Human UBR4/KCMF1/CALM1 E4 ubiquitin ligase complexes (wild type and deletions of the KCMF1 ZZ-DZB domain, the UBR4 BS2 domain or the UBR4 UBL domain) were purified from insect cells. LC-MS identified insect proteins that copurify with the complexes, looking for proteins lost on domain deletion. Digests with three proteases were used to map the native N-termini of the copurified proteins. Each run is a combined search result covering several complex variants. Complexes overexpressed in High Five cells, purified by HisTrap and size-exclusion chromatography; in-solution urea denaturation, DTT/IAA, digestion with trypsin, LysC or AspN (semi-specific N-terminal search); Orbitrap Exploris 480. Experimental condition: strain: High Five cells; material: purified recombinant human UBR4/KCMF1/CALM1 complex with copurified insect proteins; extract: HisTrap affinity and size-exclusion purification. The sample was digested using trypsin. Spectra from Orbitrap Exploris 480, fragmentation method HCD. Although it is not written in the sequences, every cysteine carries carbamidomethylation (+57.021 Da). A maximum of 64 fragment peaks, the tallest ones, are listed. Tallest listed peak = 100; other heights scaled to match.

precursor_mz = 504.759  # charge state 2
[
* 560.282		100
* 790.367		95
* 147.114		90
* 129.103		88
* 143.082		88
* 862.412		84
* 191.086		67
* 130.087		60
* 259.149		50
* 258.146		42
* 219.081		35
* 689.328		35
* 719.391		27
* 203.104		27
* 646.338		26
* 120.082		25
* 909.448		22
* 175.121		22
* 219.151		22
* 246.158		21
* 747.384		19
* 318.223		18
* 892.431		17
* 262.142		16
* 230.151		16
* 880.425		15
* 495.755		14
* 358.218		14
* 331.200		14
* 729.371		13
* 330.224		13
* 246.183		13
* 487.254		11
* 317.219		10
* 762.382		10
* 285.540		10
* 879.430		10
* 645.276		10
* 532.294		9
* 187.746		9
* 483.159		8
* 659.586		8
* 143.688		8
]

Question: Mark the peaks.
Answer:
120.082,Imm-F
129.103,y1-H2O
130.087,y1-NH3
147.114,y1
219.151,a2
262.142,y2
495.755,prec-H2O++
532.294,b4
646.338,b5
719.391,a6
729.371,b6-H2O
747.384,b6
762.382,y6
862.412,b7
892.431,y7-NH3
909.448,y7

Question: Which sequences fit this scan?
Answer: {"VFRENTDK": "high, 99%"}

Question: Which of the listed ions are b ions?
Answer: b4, b5, b6 and b7.

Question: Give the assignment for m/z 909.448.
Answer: m/z 909.448, ion y7, the last 7 residues (FRENTDK), charge 1+.

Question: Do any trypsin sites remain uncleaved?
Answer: 1; cleavage was missed after R3.

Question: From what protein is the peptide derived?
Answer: WD repeat-containing protein 82 (LOC113501566, A0A7E5WCY0), residues 17 to 24.